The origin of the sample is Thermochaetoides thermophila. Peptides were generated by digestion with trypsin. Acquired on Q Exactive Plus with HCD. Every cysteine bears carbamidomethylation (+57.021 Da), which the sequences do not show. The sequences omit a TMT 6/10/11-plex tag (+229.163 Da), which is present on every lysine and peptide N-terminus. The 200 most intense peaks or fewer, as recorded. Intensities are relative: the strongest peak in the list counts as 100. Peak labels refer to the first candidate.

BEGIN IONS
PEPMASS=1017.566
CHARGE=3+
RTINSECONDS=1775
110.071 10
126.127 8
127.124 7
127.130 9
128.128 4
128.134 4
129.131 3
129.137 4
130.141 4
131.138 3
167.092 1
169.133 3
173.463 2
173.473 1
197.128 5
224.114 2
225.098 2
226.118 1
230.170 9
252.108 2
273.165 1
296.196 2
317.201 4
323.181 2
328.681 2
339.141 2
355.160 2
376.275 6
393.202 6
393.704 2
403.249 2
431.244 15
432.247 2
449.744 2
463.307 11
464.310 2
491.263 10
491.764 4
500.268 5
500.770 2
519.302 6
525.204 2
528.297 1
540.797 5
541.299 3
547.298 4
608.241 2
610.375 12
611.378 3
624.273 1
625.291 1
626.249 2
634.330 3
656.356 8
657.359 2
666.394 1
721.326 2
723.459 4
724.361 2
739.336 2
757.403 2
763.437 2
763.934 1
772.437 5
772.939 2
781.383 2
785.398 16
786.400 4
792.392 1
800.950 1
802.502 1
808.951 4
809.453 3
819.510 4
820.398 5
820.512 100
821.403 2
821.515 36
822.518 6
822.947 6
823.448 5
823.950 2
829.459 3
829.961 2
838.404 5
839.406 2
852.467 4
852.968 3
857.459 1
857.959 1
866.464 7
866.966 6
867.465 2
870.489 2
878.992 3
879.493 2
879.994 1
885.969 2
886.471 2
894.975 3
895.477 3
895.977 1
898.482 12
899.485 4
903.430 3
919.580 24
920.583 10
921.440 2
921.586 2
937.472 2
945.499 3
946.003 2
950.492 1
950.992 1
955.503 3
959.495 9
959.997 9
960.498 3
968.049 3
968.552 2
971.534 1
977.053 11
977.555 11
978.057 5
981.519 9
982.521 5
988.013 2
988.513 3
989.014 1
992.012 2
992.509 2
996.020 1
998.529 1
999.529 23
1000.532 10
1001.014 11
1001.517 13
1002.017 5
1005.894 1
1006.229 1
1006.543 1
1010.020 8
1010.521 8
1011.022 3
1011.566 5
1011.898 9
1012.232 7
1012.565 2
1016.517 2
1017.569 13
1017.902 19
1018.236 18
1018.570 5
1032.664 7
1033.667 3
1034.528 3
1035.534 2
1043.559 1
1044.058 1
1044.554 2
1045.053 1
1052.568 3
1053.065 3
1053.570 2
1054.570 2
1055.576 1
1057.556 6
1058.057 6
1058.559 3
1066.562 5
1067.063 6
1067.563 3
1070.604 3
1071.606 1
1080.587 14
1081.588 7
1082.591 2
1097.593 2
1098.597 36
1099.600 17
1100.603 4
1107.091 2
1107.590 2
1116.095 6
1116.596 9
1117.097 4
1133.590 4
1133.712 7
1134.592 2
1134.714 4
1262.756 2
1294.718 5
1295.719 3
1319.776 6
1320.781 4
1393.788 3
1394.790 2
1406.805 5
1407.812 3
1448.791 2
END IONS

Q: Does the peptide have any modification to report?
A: Nope.

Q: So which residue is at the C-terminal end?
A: K, lysine.

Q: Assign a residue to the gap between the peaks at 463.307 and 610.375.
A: Taking the difference yields 147.068, in agreement with phenylalanine (F), residue mass 147.068.

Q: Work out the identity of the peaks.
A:
| m/z | ion |
|---|---|
| 110.071 | imm. H |
| 126.127 | tag reporter |
| 127.124 | tag reporter |
| 127.130 | tag reporter |
| 128.128 | tag reporter |
| 128.134 | tag reporter |
| 129.131 | tag reporter |
| 129.137 | tag reporter |
| 130.141 | tag reporter |
| 131.138 | tag reporter |
| 169.133 | internal-VP-CO |
| 197.128 | internal-VP |
| 225.098 | internal-HS |
| 226.118 | internal-PQ |
| 230.170 | cleaved tag |
| 252.108 | internal-GGH |
| 296.196 | internal-VPV |
| 317.201 | b1 |
| 339.141 | internal-GGHS |
| 355.160 | internal-PQE |
| 376.275 | y1 |
| 403.249 | a2 |
| 431.244 | b2 |
| 432.247 | b2 isotope |
| 463.307 | y2 |
| 464.310 | y2 isotope |
| 528.297 | b3 |
| 547.298 | internal-PVVGGH |
| 610.375 | y3 |
| 611.378 | y3 isotope |
| 656.356 | b4 |
| 657.359 | b4 isotope |
| 723.459 | y4 |
| 757.403 | a5 |
| 763.437 | y12-H2O++ |
| 763.934 | y12-H2O++ isotope |
| 772.437 | y12++ |
| 772.939 | y12++ isotope |
| 785.398 | b5 |
| 786.400 | b5 isotope |
| 800.950 | y13++ |
| 802.502 | y5-H2O |
| 820.512 | y5 |
| 821.515 | y5 isotope |
| 822.518 | y5 2nd isotope |
| 822.947 | b14++ |
| 823.448 | b14++ isotope |
| 823.950 | b14++ 2nd isotope |
| 829.459 | y14++ |
| 829.961 | y14++ isotope |
| 857.459 | b15-H2O++ |
| 857.959 | b15-H2O++ isotope |
| 866.464 | b15++ |
| 866.966 | b15++ isotope |
| 867.465 | b15++ 2nd isotope |
| 870.489 | a6 |
| 878.992 | y15++ |
| 879.493 | y15++ isotope |
| 879.994 | y15++ 2nd isotope |
| 885.969 | b16-H2O++ |
| 886.471 | b16-H2O++ isotope |
| 894.975 | b16++ |
| 895.477 | b16++ isotope |
| 895.977 | b16++ 2nd isotope |
| 898.482 | b6 |
| 899.485 | b6 isotope |
| 919.580 | y6 |
| 920.583 | y6 isotope |
| 921.586 | y6 2nd isotope |
| 950.492 | b17-H2O++ |
| 950.992 | b17-H2O++ isotope |
| 959.495 | b17++ |
| 959.997 | b17++ isotope |
| 960.498 | b17++ 2nd isotope |
| 968.049 | y17-H2O++ |
| 968.552 | y17-H2O++ isotope |
| 971.534 | a7 |
| 977.053 | y17++ |
| 977.555 | y17++ isotope |
| 978.057 | y17++ 2nd isotope |
| 981.519 | b7-H2O |
| 982.521 | b7-H2O isotope |
| 999.529 | b7 |
| 1000.532 | b7 isotope |
| 1001.014 | b18-H2O++ |
| 1001.517 | b18-H2O++ isotope |
| 1002.017 | b18-H2O++ 2nd isotope |
| 1010.020 | b18++ |
| 1010.521 | b18++ isotope |
| 1011.022 | b18++ 2nd isotope |
| 1011.566 | precursor-H2O+++ |
| 1011.898 | precursor-H2O+++ isotope |
| 1012.232 | precursor-H2O+++ 2nd isotope |
| 1012.565 | precursor-H2O+++ 3rd isotope |
| 1017.569 | precursor+++ |
| 1017.902 | precursor+++ isotope |
| 1018.236 | precursor+++ 2nd isotope |
| 1018.570 | precursor+++ 3rd isotope |
| 1032.664 | y7 |
| 1033.667 | y7 isotope |
| 1057.556 | b19-H2O++ |
| 1058.057 | b19-H2O++ isotope |
| 1058.559 | b19-H2O++ 2nd isotope |
| 1066.562 | b19++ |
| 1067.063 | b19++ isotope |
| 1067.563 | b19++ 2nd isotope |
| 1070.604 | a8 |
| 1071.606 | a8 isotope |
| 1080.587 | b8-H2O |
| 1081.588 | b8-H2O isotope |
| 1082.591 | b8-H2O 2nd isotope |
| 1098.597 | b8 |
| 1099.600 | b8 isotope |
| 1100.603 | b8 2nd isotope |
| 1107.091 | b20-H2O++ |
| 1107.590 | b20-H2O++ isotope |
| 1116.095 | b20++ |
| 1116.596 | b20++ isotope |
| 1117.097 | b20++ 2nd isotope |
| 1133.712 | y8 |
| 1134.714 | y8 isotope |
| 1262.756 | y9 |
| 1294.718 | b10 |
| 1295.719 | b10 isotope |
| 1319.776 | y10 |
| 1320.781 | y10 isotope |
| 1393.788 | b11 |
| 1394.790 | b11 isotope |
| 1406.805 | y11 |
| 1407.812 | y11 isotope |

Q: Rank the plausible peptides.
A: SNPQELTVPVVGGHSGETIVPLFSK (very strong, 99%)

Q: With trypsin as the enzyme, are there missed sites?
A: None present.

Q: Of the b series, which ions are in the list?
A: b1, b2, b3, b4, b5, b6, b7, b8, b10, b11, b14, b15, b16, b17, b18, b19 and b20.